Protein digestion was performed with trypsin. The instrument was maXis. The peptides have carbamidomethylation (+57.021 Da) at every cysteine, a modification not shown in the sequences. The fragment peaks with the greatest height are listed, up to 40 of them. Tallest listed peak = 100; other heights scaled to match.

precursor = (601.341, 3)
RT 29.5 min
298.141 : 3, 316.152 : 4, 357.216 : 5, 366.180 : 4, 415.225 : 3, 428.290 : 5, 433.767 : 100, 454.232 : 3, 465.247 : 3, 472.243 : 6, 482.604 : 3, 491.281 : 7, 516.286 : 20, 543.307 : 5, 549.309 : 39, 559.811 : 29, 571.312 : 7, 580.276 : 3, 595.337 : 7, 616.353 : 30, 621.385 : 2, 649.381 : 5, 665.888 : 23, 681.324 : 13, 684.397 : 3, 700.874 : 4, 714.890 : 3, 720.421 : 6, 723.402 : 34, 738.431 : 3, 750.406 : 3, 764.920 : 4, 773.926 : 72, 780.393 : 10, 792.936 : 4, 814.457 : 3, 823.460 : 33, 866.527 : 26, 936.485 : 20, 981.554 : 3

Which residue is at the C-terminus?
Lysine (K).

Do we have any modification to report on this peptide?
No, none to report.

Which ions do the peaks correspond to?
428.29 (y(4)), 866.53 (y(9)), 433.77 (y(9)++), 981.55 (y(10)), 491.28 (y(10)++), 559.81 (y(11)++), 616.35 (y(12)++), 665.89 (y(13)++), 723.40 (y(14)++), 773.93 (y(15)++), 516.29 (y(15)+++), 823.46 (y(16)++), 549.31 (y(16)+++), 357.22 (b(4)), 472.24 (b(5)), 571.31 (b(6)), 684.40 (b(7)), 936.49 (b(9)), 792.94 (b(16)++), 714.89 (y(14)-NH3++), 764.92 (y(15)-H2O++), 814.46 (y(16)-H2O++), 454.23 (b(5)-H2O), 595.34 (parent-H2O+++), 298.14 (int. VTD-H2O), 316.15 (int. VTD), 366.18 (int. IHD), 465.25 (int. DVIH)

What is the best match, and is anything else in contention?
#1 GVVTDVIHDPGRGAPLAK: 99%